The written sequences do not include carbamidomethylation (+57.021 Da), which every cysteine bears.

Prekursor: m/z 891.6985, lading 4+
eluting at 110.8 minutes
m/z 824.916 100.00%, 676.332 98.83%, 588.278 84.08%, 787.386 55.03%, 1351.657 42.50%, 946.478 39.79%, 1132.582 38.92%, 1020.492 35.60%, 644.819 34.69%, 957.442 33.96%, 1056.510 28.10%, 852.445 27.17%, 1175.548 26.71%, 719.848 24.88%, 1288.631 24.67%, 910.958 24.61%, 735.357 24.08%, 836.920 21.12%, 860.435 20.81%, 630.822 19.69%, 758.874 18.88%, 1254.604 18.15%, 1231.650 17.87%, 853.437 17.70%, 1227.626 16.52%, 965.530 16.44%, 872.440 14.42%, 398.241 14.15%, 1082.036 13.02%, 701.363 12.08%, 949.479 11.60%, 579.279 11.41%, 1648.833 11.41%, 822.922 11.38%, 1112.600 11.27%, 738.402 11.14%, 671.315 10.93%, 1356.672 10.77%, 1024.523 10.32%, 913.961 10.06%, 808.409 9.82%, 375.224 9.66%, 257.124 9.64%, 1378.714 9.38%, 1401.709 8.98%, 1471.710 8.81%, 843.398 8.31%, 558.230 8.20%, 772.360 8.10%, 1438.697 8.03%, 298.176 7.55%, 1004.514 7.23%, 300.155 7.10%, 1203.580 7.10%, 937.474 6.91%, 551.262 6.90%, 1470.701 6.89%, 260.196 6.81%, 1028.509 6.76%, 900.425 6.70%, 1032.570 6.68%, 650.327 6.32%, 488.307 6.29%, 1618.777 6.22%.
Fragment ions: PLS internal (298.176), y10(2+) (579.279), b11(2+) (644.819), y12(2+) (676.332), b12(2+) (701.363), y13(2+) (719.848), b6 (735.357), b13(2+) (758.874), b14(2+) (787.386), y7 (808.409), y15(2+) (824.916), b15(2+) (836.920), y16(2+) (860.435), b16(2+) (872.440), y17(2+) (910.958), b17-H2O(2+) (913.961), y18-H2O(2+) (937.474), y18(2+) (946.478), b18-H2O(2+) (949.479), y9 (1020.492), y20(2+) (1024.523), y21(2+) (1082.036), b10 (1175.548), y11 (1254.604), b11 (1288.631), y12 (1351.657), b12 (1401.709), y13 (1438.697), y15 (1648.833)
Call: AHELHFPLDDIIDGVATAPLSPPHPDFVQAMGR
Conf.: 99%
Not ruled out: none
Mods: none; Molecular formula: C161H243N43O47S; Theoretical neutral mass: 3562.7667 Da; Mass error: -0.5 ppm; Intensity explained: 59%; Cleavages seen: 16 of 32; Observed mass: 3562.765 Da; Order not shown by the fragments: A1-F6, P7-D10, P19-L20, P25-D26, F27-R33

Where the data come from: The sample under study is from Methylocystis hydrogenophila. Digestion of the proteins employed trypsin. The peptides were measured on Q Exactive.